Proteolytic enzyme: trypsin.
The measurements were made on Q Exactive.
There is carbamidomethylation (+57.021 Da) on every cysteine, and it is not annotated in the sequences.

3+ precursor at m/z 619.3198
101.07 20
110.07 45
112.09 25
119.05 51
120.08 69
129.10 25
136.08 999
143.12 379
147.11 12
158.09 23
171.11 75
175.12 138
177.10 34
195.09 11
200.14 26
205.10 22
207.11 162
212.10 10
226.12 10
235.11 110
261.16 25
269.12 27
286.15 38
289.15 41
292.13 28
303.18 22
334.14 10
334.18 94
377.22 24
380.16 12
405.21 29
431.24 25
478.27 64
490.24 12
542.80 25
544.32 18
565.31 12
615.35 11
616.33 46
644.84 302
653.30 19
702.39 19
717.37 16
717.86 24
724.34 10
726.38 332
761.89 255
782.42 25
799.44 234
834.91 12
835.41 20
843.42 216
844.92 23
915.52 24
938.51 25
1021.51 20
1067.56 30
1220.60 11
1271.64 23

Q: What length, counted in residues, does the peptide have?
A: Peptide length = 16 residues.

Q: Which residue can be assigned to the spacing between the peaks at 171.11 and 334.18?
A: Between the peaks lies a gap of 163.07, matching tyrosine (Y), for which the residue mass is 163.06.

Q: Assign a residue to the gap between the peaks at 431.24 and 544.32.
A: Spacing 113.08 -> leucine or isoleucine (L/I), residue mass 113.08.

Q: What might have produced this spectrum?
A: GIYAYGFERPSAIQQR [99%]

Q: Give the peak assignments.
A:
101.07 → Imm-Q
112.09 → Imm-R-NH3
120.08 → Imm-F
136.08 → Imm-Y
143.12 → a2
158.09 → y1-NH3
171.11 → b2
175.12 → y1
177.10 → GF-CO internal
205.10 → GF internal
207.11 → YA-CO internal
235.11 → YA internal
286.15 → y2-NH3
292.13 → AYG internal
303.18 → y2
334.14 → GFE internal
334.18 → b3
377.22 → a4
405.21 → b4
431.24 → y3
478.27 → y8²⁺
490.24 → GFER internal
542.80 → y9²⁺
544.32 → y4
615.35 → y5
616.33 → y10²⁺
644.84 → y11²⁺
702.39 → y6
717.37 → y12-H2O²⁺
717.86 → y12-NH3²⁺
726.38 → y12²⁺
761.89 → y13²⁺
782.42 → y7-NH3
799.44 → y7
834.91 → y14-NH3²⁺
835.41 → y14-NH3²⁺ M+1
843.42 → y14²⁺
938.51 → y8-NH3
1067.56 → y9-NH3

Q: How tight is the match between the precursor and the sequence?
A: -0.1 ppm, based on a calculated m/z of 619.3198.

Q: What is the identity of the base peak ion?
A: m/z 136.08 is assigned as Imm-Y, that is, the immonium ion of tyrosine.